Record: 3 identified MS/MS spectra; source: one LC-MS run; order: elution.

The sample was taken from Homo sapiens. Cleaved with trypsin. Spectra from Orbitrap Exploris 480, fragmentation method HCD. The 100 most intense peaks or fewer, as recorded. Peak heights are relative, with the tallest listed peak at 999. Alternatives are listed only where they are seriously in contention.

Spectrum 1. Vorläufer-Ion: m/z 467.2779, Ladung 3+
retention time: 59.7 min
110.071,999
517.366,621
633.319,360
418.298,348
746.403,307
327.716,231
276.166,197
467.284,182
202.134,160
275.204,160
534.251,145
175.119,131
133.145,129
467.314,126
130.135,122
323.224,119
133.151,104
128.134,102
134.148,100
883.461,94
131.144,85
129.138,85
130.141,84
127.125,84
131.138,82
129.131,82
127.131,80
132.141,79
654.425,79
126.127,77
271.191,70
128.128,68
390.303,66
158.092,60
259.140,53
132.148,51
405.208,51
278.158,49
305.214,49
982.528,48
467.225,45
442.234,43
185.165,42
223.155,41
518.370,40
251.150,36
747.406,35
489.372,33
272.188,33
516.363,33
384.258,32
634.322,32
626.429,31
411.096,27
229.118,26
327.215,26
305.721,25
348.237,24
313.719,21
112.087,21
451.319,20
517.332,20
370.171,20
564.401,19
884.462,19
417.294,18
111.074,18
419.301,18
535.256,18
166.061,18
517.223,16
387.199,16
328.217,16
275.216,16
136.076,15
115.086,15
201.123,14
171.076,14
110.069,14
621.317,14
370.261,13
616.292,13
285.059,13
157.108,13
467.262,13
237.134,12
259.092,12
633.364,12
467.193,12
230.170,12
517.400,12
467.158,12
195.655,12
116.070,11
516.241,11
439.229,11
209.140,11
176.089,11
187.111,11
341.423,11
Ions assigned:
110.071,immonium H
517.366,b2
633.319,y5
418.298,b1
746.403,y6
327.716,b3 2+
276.166,y2
534.251,y4
175.119,y1
133.145,reporter
130.135,reporter
133.151,reporter
128.134,reporter
134.148,reporter
883.461,y7
131.144,reporter
129.138,reporter
130.141,reporter
127.125,reporter
131.138,reporter
129.131,reporter
127.131,reporter
132.141,reporter
654.425,b3
126.127,reporter
128.128,reporter
390.303,a1
158.092,y1-NH3
259.140,y2-NH3
132.148,reporter
405.208,y3
305.214,whole tag
982.528,y8
442.234,y7 2+
223.155,int(HL-CO)
518.370,b2 isotope
251.150,int(HL)
747.406,y6 isotope
489.372,a2
384.258,b4 2+
634.322,y5 isotope
626.429,a3
229.118,int(VE)
112.087,immonium R-NH3
884.462,y7 isotope
111.074,immonium H isotope
419.301,b1 isotope
535.256,y4 isotope
517.223,y4-NH3
387.199,y3-H2O
328.217,b3 2+ isotope
201.123,int(VE-CO)
616.292,y5-NH3
157.108,y1-H2O
237.134,int(VH)
259.092,int(EE)
516.241,y4-H2O
209.140,int(VH-CO)
Candidate peptides:
1) [TMTpro]-IVHLVEETR	0.99

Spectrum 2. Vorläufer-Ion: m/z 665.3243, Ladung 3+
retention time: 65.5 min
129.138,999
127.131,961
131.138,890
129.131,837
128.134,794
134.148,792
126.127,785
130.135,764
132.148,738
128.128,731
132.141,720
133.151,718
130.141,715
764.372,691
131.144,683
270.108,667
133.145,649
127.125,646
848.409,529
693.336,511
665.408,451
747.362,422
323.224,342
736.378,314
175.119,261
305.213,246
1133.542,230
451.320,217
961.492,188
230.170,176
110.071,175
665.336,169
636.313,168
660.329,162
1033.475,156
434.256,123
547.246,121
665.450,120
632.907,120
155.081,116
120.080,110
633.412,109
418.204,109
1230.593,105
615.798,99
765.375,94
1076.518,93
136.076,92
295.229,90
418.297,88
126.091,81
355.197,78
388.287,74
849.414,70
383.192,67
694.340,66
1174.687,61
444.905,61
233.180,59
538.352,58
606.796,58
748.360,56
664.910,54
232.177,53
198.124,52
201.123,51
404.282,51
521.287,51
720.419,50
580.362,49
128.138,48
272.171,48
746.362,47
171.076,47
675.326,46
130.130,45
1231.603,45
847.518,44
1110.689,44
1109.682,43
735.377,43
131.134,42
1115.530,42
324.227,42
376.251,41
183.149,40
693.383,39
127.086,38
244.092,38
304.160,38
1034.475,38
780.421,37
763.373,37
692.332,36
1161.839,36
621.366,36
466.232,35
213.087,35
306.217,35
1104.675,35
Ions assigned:
129.138,reporter
127.131,reporter
131.138,reporter
129.131,reporter
128.134,reporter
134.148,reporter
126.127,reporter
130.135,reporter
132.148,reporter
128.128,reporter
132.141,reporter
133.151,reporter
130.141,reporter
764.372,b5
131.144,reporter
270.108,int(PGD)
133.145,reporter
127.125,reporter
848.409,y7
693.336,b4
747.362,y6
736.378,a5
175.119,y1
305.213,whole tag
1133.542,y10
961.492,y8
665.336,a4
636.313,b3
660.329,y5
1033.475,b8
434.256,b1
547.246,y4
155.081,int(PG)
418.204,y3
1230.593,y11
615.798,y11 2+
765.375,b5 isotope
1076.518,y9
849.414,y7 isotope
383.192,int(PGDL)
694.340,b4 isotope
606.796,y11-H2O 2+
748.360,y6 isotope
201.123,int(SL)
521.287,b2
128.138,reporter
746.362,b5-H2O
675.326,b4-H2O
130.130,reporter
1231.603,y11 isotope
131.134,reporter
1115.530,y10-H2O
127.086,int(PG-CO)
244.092,int(EN)
304.160,y2
1034.475,b8 isotope
306.217,whole tag isotope
Candidate peptides:
1) [TMTpro]-ESDGAPGDLTSLENER	0.99

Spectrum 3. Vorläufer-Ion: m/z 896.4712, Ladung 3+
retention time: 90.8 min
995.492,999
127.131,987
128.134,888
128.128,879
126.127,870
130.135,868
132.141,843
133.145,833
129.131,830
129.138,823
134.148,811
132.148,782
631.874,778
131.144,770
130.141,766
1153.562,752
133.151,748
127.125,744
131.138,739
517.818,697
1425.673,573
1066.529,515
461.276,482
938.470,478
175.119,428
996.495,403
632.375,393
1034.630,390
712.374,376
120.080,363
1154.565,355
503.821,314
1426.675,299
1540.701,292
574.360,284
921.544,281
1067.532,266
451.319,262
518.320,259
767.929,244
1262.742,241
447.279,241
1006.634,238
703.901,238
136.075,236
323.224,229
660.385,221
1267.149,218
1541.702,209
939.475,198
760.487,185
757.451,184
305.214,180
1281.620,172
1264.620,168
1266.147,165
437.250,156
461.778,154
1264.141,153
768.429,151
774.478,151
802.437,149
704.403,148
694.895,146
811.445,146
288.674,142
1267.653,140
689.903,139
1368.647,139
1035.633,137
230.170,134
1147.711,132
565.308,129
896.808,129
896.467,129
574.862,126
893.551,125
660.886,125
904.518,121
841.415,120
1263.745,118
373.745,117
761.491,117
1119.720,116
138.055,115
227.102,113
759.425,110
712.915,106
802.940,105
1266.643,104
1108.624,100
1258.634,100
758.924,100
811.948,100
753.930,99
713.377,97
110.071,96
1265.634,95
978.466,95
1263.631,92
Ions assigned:
995.492,y8
127.131,reporter
128.134,reporter
128.128,reporter
126.127,reporter
130.135,reporter
132.141,reporter
133.145,reporter
129.131,reporter
129.138,reporter
134.148,reporter
132.148,reporter
631.874,b8 2+
131.144,reporter
130.141,reporter
1153.562,y10
133.151,reporter
127.125,reporter
131.138,reporter
517.818,b6 2+
1425.673,y13
1066.529,y9
461.276,b5 2+
938.470,y7
175.119,y1
996.495,y8 isotope
632.375,b8 2+ isotope
1034.630,b6
712.374,y5
120.080,immonium F
1154.565,y10 isotope
1426.675,y13 isotope
1540.701,y14
574.360,b7 2+
921.544,b5
1067.532,y9 isotope
518.320,b6 2+ isotope
767.929,b11 2+
1262.742,b8
1006.634,a6
703.901,b10 2+
136.075,immonium Y
660.385,b9 2+
1541.702,y14 isotope
939.475,y7 isotope
757.451,b4-NH3
305.214,whole tag
1281.620,y11
437.250,y3
461.778,b5 2+ isotope
768.429,b11 2+ isotope
774.478,b4
802.437,b12-H2O 2+
704.403,b10 2+ isotope
694.895,b10-H2O 2+
811.445,b12 2+
288.674,b2 2+
1368.647,y12
1035.633,b6 isotope
1147.711,b7
565.308,y4
896.808,precursor 3+ isotope
896.467,precursor 3+
574.862,b7 2+ isotope
893.551,a5
660.886,b9 2+ isotope
904.518,b5-NH3
841.415,y6
1263.745,b8 isotope
1119.720,a7
227.102,int(PE)
759.425,b11-H2O 2+ isotope
802.940,b12-H2O 2+ isotope
758.924,b11-H2O 2+
811.948,b12 2+ isotope
713.377,y5 isotope
978.466,y8-NH3
Candidate peptides:
1) [TMTpro]-RDVVFLIDGSQSAGPEFQYVR	0.99